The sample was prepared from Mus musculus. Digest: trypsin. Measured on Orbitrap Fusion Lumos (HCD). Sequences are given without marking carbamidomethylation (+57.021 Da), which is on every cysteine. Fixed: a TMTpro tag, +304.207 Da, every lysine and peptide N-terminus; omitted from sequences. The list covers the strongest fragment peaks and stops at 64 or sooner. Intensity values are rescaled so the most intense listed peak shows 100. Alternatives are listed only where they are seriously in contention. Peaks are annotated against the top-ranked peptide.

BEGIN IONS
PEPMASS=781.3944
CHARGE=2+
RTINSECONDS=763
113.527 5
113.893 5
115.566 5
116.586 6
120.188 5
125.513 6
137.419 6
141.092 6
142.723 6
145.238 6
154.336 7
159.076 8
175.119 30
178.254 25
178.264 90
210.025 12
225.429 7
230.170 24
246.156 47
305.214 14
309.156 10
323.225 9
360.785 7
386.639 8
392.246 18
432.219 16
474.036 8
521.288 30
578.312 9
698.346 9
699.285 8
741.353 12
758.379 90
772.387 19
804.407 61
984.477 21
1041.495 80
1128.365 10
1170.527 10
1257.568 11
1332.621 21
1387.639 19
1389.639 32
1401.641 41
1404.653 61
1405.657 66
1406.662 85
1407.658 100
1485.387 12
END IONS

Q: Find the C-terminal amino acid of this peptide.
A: Residue: arginine (R).

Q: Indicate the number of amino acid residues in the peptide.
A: Number of residues: 12.

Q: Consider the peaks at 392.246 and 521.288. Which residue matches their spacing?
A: The difference is 129.042, which corresponds to glutamate (E), residue mass 129.043.

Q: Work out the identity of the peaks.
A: 175.119 (y1+ +R), 246.156 (y2+ +A), 432.219 (y4+ +GE), 758.379 (y7+ +PTQ), 984.477 (y9+ +PE), 1041.495 (y10+ +G), 392.246 (b1+ +S), 521.288 (b2+ +E), 578.312 (b3+ +G), 804.407 (b5+ +PE), 741.353 (y7-NH3+), 772.387 (prec-H2O++), 305.214 (cleaved tag)

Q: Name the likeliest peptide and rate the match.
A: SEGPEPTQGEAR (confident, 99%)

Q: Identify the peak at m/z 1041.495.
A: m/z 1041.495: y10+, the last 10 residues (GPEPTQGEAR), charge 1+.

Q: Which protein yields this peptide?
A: Caveolae-associated protein 1 (Cavin1, O54724), residues 21 to 32.

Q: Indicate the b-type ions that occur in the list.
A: b1, b2, b3 and b5.